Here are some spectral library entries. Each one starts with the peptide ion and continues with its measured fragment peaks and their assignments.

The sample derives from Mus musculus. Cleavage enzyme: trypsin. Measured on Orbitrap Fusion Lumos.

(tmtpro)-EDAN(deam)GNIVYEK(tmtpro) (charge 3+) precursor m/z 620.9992
110.071 10
120.081 4
136.075 29 Imm-Y
145.060 3 int(N(deam)G-28)
159.091 3
173.055 3 int(N(deam)G)
175.119 9
230.170 24
232.176 4
235.144 5
258.106 3
265.117 6
269.088 3
287.098 7 int(N(deam)GN)
288.202 3
292.107 4
305.214 20 cleaved tag
323.225 7
388.289 12
392.246 3
406.262 4 a1
416.261 4
418.298 4
433.273 3
434.257 27 b1
451.319 62 y1
468.277 11
508.341 8
519.345 3
547.340 13
549.283 38 b2
562.351 7 y2-18
580.362 43 y2
592.326 4 a3
638.344 5
645.388 5
656.357 9
660.424 3
661.427 4
665.321 4
693.445 3
694.449 4
735.347 23 b4
743.425 50 y3
764.374 3 a5
769.441 5
783.420 3
790.470 4
792.368 32 b5
807.533 3
821.410 3
842.493 13 y4
861.390 3
878.416 18 a6
905.409 4
906.411 100 b6
991.500 9 a7
1019.495 19 b7
1067.645 3
1084.579 25
1084.660 50
1240.706 5
1240.782 24
1359.766 5
Probability: 98%

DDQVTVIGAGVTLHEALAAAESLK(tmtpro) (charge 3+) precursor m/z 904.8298
110.071 11 Imm-H
120.080 23
136.075 15
155.081 6
159.091 12
173.128 6 int(VT-28)
175.118 10
183.112 9 int(VT-18)
183.148 7
185.055 6
199.071 6
201.123 11 int(VT)
203.065 7 a2
211.143 6
212.102 9
227.102 7
228.134 7 int(QV)
230.169 25
231.060 16 b2
244.092 11 int(DQ)
248.087 11
267.108 9 int(HE)
305.213 20 cleaved tag
311.170 6
323.224 9
341.145 6
359.119 39 b3
388.287 11
404.282 10
413.165 6
418.297 13
420.241 7
451.319 100 y1
458.187 16 b4
519.345 7
541.224 24 b5-18
548.371 6
559.235 7 b5
562.301 6
564.403 24 y2
632.428 17
640.292 13 b6-18
651.435 29 y3
666.376 16
731.497 18
753.408 7
765.387 9
780.476 16 y4
836.424 9
851.513 18 y5
882.450 6
922.549 17 y6
949.509 15
993.589 16 y7
1010.509 15
1020.547 9
1055.532 7 b11
1062.591 6
1106.671 7 y8
1133.625 11
1177.708 11 y9
1306.747 9 y10
1443.804 8 y11
1942.089 7 y17
Probability: 99%

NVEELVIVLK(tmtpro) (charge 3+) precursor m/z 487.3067
120.081 4
141.102 4
169.097 4
185.164 11 int(LV-28)
186.123 23 a2
197.128 2
213.159 6 int(LV)
214.118 16 b2
228.134 2
229.118 3 int(VE)
230.170 9
231.097 2 int(EE-28)
241.081 3 int(EE-18)
242.149 3
243.133 6 int(EL)
259.092 13 int(EE)
282.181 2
305.214 8 cleaved tag
321.209 4
327.202 4
333.209 5
342.202 4 int(ELV)
343.161 11 b3
354.166 8 int(EEL-18)
358.160 5 int(VEE)
368.145 3
372.176 18 int(EEL)
374.235 3
388.287 4
411.223 2
418.298 3
425.239 3
450.317 5
451.319 100 y1
453.234 5
455.177 5 b4-17
468.277 9
471.244 8 int(VEEL)
472.203 30 b4
481.229 3
526.250 3
540.265 4
550.250 2
555.313 2
557.292 6 a5
563.401 3
564.403 74 y2
567.276 4 b5-18
568.260 7 b5-17
571.271 2
585.287 27 b5
587.350 3
615.345 13
639.334 3
656.360 3 a6
663.471 21 y3
666.345 3 b6-18
667.329 5 b6-17
684.355 15 b6
686.419 2
698.371 2
714.413 3
776.555 5 y4
797.439 2 b7
Probability: 99%